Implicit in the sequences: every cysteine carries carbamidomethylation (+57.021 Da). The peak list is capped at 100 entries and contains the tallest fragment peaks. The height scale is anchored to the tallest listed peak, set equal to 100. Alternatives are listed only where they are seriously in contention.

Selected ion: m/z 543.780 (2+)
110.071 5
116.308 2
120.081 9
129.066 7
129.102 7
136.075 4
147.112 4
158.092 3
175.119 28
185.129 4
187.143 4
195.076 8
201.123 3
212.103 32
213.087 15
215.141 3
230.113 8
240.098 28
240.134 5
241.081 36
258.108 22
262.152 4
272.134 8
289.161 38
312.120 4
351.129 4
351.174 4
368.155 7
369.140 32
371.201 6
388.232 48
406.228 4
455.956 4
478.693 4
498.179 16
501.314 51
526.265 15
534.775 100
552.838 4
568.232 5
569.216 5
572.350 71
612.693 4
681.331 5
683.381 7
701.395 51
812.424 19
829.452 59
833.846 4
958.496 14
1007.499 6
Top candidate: QEQEALVNR
Match confidence: 99%
Modifications: none
Calculated monoisotopic mass: 1085.5465 Da
Bond coverage: 8 of 8
Protein's organism: Homo sapiens
Observed mass: 1085.545 Da
Marked peaks: precursor-H2O++ (534.775), y5 (572.350), y7 (829.452), y6 (701.395), y4 (501.314), y3 (388.232), y2 (289.161), b2-NH3 (241.081), b3-NH3 (369.140), b2-H2O (240.098), y1 (175.119), b2 (258.108), y7-NH3 (812.424), b4-NH3 (498.179), y8 (958.496), y2-NH3 (272.134), a2 (230.113), y6-H2O (683.381), b3-H2O (368.155), y3-NH3 (371.201), b5-NH3 (569.216), b5-H2O (568.232), y7-H2O++ (406.228), internal AL (185.129), y1-NH3 (158.092)

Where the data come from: organism=Homo sapiens. Method used for fragmentation: HCD.